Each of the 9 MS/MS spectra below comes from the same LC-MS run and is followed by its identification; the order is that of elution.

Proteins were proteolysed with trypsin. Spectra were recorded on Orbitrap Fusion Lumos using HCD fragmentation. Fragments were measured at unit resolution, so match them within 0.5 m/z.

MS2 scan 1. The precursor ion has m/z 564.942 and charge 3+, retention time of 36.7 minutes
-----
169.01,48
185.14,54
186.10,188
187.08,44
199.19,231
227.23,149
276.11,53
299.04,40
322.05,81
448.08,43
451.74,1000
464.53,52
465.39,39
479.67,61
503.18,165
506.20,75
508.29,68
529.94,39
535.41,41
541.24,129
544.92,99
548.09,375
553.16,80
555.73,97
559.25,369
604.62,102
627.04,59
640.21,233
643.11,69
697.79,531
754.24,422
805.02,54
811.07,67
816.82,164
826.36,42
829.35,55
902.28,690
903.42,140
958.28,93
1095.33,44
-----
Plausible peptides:
* ANLDAIHDTVHEMAR: 99%
PTMs: none
Formula: C70H113N23O24S
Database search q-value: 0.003
Specificity: one end was not made by the enzyme
Peak labels: y4+ 506.20 | y5+ 643.11 | y5++ 322.05 | y8+ 958.28 | y8++ 479.67 | y9+ 1095.33 | y9++ 548.09 | y10++ 604.62 | y11++ 640.21 | y12++ 697.79 | y13++ 754.24 | y13+++ 503.18 | y14+++ 541.24 | b2+ 186.10 | b3+ 299.04 | y7-NH3+ 826.36 | b2-NH3+ 169.01 | precursor-H2O+++ 559.25

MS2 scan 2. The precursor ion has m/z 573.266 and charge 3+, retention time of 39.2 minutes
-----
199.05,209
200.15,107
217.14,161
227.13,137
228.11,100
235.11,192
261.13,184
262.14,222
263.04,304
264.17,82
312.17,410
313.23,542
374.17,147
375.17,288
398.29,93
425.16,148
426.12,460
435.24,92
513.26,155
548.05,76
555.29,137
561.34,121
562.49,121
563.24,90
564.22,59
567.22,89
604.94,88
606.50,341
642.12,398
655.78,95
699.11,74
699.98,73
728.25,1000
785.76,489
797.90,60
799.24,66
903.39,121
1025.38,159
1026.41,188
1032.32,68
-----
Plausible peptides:
* FDGDASVGGIHINGDDK via the M+1 peak: 98%
PTMs: none
Formula: C72H109N21O28
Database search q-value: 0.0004
Peak labels: y2+ 262.14 | y5+ 548.05 | y10+ 1025.38 | y10++ 513.26 | y12++ 606.50 | y14++ 699.11 | b2+ 263.04 | b4+ 435.24 | b8++ 375.17 | a2+ 235.11 | y13++ or b13++ 642.12 | b15++ or y15++ 728.25 | b16++ or y16++ 785.76 | precursor-H2O+++ 567.22

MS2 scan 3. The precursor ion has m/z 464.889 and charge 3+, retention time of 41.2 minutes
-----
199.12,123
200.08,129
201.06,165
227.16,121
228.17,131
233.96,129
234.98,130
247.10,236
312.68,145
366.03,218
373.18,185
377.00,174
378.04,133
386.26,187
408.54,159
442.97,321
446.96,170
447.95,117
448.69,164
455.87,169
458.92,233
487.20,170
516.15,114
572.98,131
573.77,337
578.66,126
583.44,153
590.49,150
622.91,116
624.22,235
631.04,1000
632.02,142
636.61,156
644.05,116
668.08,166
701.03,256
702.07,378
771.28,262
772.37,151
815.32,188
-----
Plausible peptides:
* MDNFIFHNPTR via the M+1 peak: 99%
PTMs: none
Formula: C62H90N18O17S
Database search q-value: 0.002
Peak labels: y3+ 373.18 | y4+ 487.20 | y5+ 624.22 | y5++ 312.68 | y6+ 771.28 | y6++ 386.26 | y7++ 442.97 | y8++ 516.15 | y9++ 573.77 | y10++ 631.04 | b2+ 247.10 | y6+ 13C 772.37

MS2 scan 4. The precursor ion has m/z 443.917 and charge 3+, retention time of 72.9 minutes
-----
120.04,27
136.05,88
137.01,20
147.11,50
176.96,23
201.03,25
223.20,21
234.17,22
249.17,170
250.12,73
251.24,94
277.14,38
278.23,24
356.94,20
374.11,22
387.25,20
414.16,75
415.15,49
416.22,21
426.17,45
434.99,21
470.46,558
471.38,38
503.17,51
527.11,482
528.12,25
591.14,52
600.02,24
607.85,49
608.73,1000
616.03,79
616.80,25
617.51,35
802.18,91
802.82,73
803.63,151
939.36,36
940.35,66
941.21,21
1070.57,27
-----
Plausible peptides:
* IYLHWLENIK via the M+1 peak: 99%
PTMs: none
Formula: C65H97N15O15
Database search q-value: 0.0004
Peak labels: y1+ 147.11 | y3+ 374.11 | y4+ 503.17 | y6+ 802.18 | y7+ 939.36 | y7++ 470.46 | y9++ 608.73 | b2+ 277.14 | a2+ 249.17 | b4+ or y8++ 527.11 | immonium Y 136.05

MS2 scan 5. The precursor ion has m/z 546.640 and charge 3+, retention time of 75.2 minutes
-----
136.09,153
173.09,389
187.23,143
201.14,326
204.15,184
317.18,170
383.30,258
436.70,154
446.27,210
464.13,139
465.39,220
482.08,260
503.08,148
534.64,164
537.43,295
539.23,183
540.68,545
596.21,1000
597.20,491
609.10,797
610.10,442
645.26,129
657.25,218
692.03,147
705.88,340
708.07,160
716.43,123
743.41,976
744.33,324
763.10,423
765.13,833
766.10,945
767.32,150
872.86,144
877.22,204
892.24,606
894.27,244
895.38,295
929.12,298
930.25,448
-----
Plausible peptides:
* RLIVGGFEGVYEIGK via the M+1 peak: 99%
PTMs: none
Formula: C76H121N19O21
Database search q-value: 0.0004
Peak labels: y2+ 204.15 | y3+ 317.18 | y4+ 446.27 | y5+ 609.10 | y6+ 708.07 | y7+ 765.13 | y8+ 894.27 | b4+ 482.08 | b5+ 539.23 | b7+ 743.41 | b8++ 436.70 | b9++ 465.39 | y8-NH3+ 877.22 | b4-H2O+ 464.13 | y7++ or b3+ 383.30 | b6+ or b11++ 596.21 | immonium Y 136.09 | b7+ 13C 744.33

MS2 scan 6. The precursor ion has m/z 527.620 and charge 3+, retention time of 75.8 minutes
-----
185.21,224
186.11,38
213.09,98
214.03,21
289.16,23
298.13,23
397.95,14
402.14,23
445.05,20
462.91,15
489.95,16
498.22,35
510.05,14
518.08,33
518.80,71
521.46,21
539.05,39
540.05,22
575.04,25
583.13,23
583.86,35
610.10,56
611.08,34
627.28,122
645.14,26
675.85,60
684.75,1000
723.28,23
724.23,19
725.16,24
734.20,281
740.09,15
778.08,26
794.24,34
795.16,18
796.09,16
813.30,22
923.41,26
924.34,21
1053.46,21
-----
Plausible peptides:
* IVDSLEEAIAHINR via the M+1 peak: 99%
PTMs: none
Formula: C68H114N20O23
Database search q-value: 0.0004
Peak labels: y2+ 289.16 | y3+ 402.14 | y4+ 539.05 | y5+ 610.10 | y6+ 723.28 | y7+ 794.24 | y8+ 923.41 | y10++ 583.13 | y11++ 627.28 | y12++ 684.75 | y13++ 734.20 | b2+ 213.09 | a2+ 185.21 | y7+ 13C 795.16

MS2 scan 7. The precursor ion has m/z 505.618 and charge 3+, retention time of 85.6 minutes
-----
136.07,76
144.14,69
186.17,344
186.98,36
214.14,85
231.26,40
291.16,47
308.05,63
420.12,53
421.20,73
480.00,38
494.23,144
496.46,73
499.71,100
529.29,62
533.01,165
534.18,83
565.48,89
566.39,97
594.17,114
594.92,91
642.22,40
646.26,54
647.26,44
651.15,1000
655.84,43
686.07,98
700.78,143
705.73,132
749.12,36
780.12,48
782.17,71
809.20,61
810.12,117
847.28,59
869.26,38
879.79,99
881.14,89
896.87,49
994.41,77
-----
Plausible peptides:
* NVLGHLAYILEGSK via the M+1 peak: 99%
PTMs: none
Formula: C69H112N18O20
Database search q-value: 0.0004
Peak labels: y3+ 291.16 | y4+ 420.12 | y6+ 646.26 | y11++ 594.17 | y12++ 651.15 | y13++ 700.78 | b2+ 214.14 | a2+ 186.17 | precursor-H2O+++ 499.71 | immonium Y 136.07

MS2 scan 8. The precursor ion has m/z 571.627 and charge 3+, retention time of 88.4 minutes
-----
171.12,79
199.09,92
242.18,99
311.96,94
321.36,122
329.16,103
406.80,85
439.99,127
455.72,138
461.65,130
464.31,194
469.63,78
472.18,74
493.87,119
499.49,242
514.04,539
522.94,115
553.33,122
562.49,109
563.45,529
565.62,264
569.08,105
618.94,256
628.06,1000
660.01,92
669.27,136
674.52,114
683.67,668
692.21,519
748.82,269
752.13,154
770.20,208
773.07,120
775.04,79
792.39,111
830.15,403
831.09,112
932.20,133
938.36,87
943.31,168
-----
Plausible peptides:
* ESLQEVVDFLHNPGK via the M+1 peak: 98%
PTMs: none
Formula: C76H118N20O25
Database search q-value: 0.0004
Peak labels: y7++ 406.80 | y8++ 464.31 | y9++ 514.04 | y10++ 563.45 | y11++ 628.06 | y12++ 692.21 | y12+++ 461.65 | y13++ 748.82 | y13+++ 499.49 | y14++ 792.39 | y11-H2O++ 618.94 | b2-H2O+ 199.09 | b6-NH3+ 669.27 | precursor-H2O+++ 565.62

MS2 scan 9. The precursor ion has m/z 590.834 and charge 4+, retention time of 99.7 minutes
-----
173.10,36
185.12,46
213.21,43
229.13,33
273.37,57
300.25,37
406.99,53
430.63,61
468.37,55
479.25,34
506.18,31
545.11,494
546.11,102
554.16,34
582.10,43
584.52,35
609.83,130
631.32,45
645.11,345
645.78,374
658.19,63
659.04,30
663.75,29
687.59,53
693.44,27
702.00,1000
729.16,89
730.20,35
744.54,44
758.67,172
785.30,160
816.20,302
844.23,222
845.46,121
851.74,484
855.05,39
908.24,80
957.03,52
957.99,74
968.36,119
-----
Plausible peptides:
* VRLYRPFSAQALIDAIPDSVK via the M+1 peak: 99%
PTMs: none
Formula: C108H175N29O30
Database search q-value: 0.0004
Peak labels: y5+ 545.11 | y6+ 658.19 | y7+ 729.16 | y8+ 844.23 | y9++ 479.25 | b3++ 185.12 | b6+ 785.30 | b10++ 609.83 | b11++ 645.78 | b13++ 758.67 | b14++ 816.20 | b15++ 851.74 | b16++ 908.24 | b12++ or y19+++ 702.00 | y5+ 13C 546.11 | y6+ 13C 659.04 | y7+ 13C 730.20